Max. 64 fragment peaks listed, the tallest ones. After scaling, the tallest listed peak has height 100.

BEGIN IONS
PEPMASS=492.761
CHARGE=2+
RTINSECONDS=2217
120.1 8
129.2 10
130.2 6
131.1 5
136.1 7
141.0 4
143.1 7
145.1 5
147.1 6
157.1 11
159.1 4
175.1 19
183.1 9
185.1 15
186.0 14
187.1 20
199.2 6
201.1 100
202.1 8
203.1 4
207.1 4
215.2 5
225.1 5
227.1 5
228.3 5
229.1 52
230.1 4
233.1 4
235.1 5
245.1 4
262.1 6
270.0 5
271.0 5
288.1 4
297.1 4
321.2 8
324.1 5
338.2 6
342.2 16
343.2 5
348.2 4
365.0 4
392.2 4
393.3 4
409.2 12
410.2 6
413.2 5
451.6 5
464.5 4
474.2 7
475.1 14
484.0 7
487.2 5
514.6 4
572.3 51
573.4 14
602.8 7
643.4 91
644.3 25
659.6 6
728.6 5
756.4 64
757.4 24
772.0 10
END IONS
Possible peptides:
- DLLAYAYR | 99%
Modifications: none | Formula: C46H69N11O13 | Calculated monoisotopic mass: 983.5076 Da | Intensity explained: 64% | From protein: Phenylacetate-coenzyme A ligase, putative (DVU_3253, Q726B2) | Residues: 32-39 | Organism: Nitratidesulfovibrio vulgaris | Stretches of unproven order: D1-L2
Labelled peaks: a2+ (201.1) | y5+ (643.4) | y6+ (756.4) | b2+ (229.1) | y4+ (572.3) | y5+ isotope (644.3) | y6+ isotope (757.4) | y1+ (175.1) | b3+ (342.2) | y4+ isotope (573.4) | y3+ (409.2) | y1-H2O+ (157.1) | y2-NH3+ (321.2) | immonium Y (136.1) | y2+ (338.2) | b3-H2O+ (324.1) | b4+ (413.2) | y3-NH3+ (392.2)

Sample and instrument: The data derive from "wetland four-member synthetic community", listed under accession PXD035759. The protease here was trypsin. For these measurements the instrument was LTQ Orbitrap Elite and fragmentation was done by HCD. Fragments were measured at unit resolution, so match them within 0.5 m/z.